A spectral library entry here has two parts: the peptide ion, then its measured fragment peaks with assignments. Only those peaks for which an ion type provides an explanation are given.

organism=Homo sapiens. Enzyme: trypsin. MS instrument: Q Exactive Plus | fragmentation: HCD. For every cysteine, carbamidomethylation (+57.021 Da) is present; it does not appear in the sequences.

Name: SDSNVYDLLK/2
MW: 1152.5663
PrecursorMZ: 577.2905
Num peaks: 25
129.102 433 y1-H2O
130.086 370 y1-NH3
136.076 537 imm(Y)
147.113 730 y1
175.071 586 a2
201.123 283 internal DL-CO
202.082 345 internal SN
203.066 999 b2
214.119 116 internal NV
227.176 108 internal LL
229.118 145 internal DL
260.197 385 y2
272.087 129 b3-H2O
290.098 110 b3
301.151 141 internal SNV
373.281 270 y3
378.166 148 internal VYD
386.130 170 b4-H2O
387.115 142 b4-NH3
392.182 356 internal YDL
488.306 383 y4
651.371 966 y5
750.439 457 y6
864.481 212 y7
951.511 425 y8
Conf.: very high

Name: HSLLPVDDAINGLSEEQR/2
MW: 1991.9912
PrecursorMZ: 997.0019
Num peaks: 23
110.072 564 imm(H)
175.119 36 y1
211.145 37 internal LP
225.098 480 b2
320.171 92 b3-H2O
338.181 466 b3
423.270 148 a4
433.259 41 b4-H2O
451.266 476 b4
771.873 40 y14^2+
818.412 29 y7
877.452 38 b8
932.433 121 y8
987.996 188 p-H2O^2+
988.482 89 p-NH3^2+
1045.507 31 y9
1116.551 95 y10
1231.580 119 y11
1346.611 40 y12
1445.697 30 y13
1542.733 999 y14
1655.832 164 y15
1768.906 68 y16
Conf.: very high

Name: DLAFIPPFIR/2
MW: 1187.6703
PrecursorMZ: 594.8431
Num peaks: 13
120.081 437 imm(F)
175.119 93 y1
201.123 423 a2
219.111 49 internal AF
229.118 381 b2
300.155 497 b3
315.190 45 y5^2+
447.222 51 b4
532.321 52 y4
629.375 999 y5
742.462 150 y6
889.520 99 y7
960.562 92 y8
Conf.: very high

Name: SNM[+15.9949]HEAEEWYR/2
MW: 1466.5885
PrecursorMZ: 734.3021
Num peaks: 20
110.072 999 imm(H)
136.076 116 imm(Y)
175.119 178 y1
202.082 166 b2
267.108 80 internal HE
338.181 81 y2
422.177 78 b4-CH4SO
486.175 70 b4
524.260 125 y3
551.220 89 b5-CH4SO
560.245 289 y8^2+
601.765 160 y9-CH4SO^2+
615.217 83 b5
633.763 100 y9^2+
653.300 105 y4
702.302 355 p-CH4SO^2+
782.345 131 y5
853.380 399 y6
982.425 431 y7
1119.488 248 y8
Conf.: very high